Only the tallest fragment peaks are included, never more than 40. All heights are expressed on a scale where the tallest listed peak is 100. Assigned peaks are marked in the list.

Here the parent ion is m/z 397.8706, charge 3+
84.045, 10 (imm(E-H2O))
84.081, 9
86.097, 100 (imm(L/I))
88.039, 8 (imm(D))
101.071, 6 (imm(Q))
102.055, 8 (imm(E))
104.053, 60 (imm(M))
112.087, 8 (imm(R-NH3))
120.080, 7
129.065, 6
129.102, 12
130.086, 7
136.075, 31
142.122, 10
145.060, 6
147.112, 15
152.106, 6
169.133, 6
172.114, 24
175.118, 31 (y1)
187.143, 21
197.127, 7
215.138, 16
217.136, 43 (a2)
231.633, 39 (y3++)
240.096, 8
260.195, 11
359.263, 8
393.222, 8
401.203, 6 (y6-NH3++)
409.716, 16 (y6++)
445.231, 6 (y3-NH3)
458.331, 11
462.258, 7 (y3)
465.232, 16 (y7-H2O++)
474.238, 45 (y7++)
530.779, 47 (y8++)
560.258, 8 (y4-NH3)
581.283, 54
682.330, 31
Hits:
1. MLEQLDMRR (prob. 99%)
Mods: none
Formula: C48H86N16O15S2
Precursor mass error: -0.0 ppm
Explained intensity: 60%
Backbone bonds with an ion: 5 of 8
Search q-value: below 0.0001
Source protein: RNA helicase (DDX39A, A0A671VHE6)
Location: 241-249
Residues the ladder does not order: Q4-D6, M7-R8

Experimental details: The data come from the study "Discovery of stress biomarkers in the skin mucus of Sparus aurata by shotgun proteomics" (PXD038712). The specimen is from Sparus aurata. Experimental condition: material: skin mucus; treatment: hypoxia. Protein cleavage by trypsin. The mass spectrometer was Q Exactive.